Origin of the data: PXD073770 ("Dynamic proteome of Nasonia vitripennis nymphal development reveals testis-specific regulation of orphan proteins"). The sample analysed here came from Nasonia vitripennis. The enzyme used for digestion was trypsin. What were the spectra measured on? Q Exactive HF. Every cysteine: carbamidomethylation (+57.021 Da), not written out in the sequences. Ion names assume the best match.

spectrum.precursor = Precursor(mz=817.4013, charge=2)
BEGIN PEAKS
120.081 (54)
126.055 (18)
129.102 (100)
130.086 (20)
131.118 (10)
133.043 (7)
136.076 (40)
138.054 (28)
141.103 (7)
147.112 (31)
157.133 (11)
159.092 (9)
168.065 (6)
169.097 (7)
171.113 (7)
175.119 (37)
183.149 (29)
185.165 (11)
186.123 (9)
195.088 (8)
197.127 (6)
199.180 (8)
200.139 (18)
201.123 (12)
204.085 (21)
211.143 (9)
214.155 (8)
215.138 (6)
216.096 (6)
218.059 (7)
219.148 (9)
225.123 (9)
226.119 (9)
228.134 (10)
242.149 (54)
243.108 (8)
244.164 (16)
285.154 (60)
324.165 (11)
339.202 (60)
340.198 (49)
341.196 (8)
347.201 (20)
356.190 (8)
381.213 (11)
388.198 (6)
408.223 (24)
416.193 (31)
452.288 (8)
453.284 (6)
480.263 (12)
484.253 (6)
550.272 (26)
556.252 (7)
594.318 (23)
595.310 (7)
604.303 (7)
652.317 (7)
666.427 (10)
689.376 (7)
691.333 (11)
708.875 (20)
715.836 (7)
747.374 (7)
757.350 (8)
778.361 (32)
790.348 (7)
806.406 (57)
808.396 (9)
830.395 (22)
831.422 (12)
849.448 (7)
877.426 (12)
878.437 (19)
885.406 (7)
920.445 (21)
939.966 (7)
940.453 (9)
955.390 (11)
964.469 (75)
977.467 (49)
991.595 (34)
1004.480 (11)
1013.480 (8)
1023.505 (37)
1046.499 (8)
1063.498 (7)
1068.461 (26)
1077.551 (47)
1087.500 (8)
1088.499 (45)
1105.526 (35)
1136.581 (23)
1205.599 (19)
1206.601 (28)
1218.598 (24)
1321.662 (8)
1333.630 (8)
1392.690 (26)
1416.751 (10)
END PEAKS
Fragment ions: y1 +R 175.119 | y3 +AT 347.201 | y6 +AAD 604.303 | y7 +S 691.333 | y8 +S 778.361 | y9 +V 877.426 | y10 +S 964.469 | y11 +I 1077.551 | y12 +Q 1205.599 | b2 +GC 218.059 | b5 +PLQ 556.252 | b6-NH3 652.317 | parent-NH3 2+ 808.396 | Imm-C(cam) 133.043 | y9 isotope 878.437 | y12 isotope 1206.601
Rank 1: GCPLQISVSSAADATR via the M+1 peak
How sure: 55%
Close rivals: GCPLQ(+0.98)ISVSSAADATR (prob. 35%)
A deamidated peptide is hard to tell from a heavier isotope of the unmodified one.
Precursor neutral mass: 1632.788 Da (M+1 peak)